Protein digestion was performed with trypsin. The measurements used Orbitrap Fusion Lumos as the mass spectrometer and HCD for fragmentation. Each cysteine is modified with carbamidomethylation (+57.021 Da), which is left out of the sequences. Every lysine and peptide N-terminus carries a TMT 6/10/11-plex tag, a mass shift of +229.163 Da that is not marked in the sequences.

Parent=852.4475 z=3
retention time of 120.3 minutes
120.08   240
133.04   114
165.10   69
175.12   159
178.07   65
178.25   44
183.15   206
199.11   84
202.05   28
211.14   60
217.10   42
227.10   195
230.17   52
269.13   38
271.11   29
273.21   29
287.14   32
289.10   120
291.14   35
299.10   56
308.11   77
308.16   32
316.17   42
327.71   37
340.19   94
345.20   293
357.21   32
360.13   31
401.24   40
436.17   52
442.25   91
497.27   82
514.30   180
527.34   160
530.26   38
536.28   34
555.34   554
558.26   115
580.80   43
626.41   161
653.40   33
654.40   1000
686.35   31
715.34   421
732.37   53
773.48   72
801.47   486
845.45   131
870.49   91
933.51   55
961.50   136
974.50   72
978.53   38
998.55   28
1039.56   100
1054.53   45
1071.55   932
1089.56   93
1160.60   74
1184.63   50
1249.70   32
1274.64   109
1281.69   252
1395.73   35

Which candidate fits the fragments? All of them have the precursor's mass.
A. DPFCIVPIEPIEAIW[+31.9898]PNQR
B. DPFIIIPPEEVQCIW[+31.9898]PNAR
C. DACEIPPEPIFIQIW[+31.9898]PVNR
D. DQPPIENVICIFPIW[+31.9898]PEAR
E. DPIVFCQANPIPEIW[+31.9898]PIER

The answer is E. For the b and y ions, the match counts are 4 for A, 3 for B, 2 for C, 5 for D and 19 for E.

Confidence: 0.90
Identified fragments:
120.08,F immonium
133.04,C(cam) immonium
175.12,y1+
183.15,PI-CO internal
199.11,PE-CO internal
211.14,PI internal
227.10,PE internal
230.17,intact tag
287.14,y2-NH3+
289.10,CQ internal
308.11,FC internal
340.19,IPE internal
345.20,b1+
360.13,CQA internal
436.17,FCQ internal
442.25,b2+
497.27,y4-NH3+
514.30,y4+
527.34,a3+
536.28,y8++
555.34,b3+
558.26,PEIW[+31.9898] internal
626.41,a4+
654.40,b4+
715.34,y5-NH3+
732.37,y5+
773.48,a5+
801.47,b5+
845.45,y6+
933.51,a6+
961.50,b6+
974.50,y7+
1054.53,y8-NH3+
1071.55,y8+
1089.56,b7+
1160.60,b8+
1184.63,y9+
1274.64,b9+
1281.69,y10+
1395.73,y11+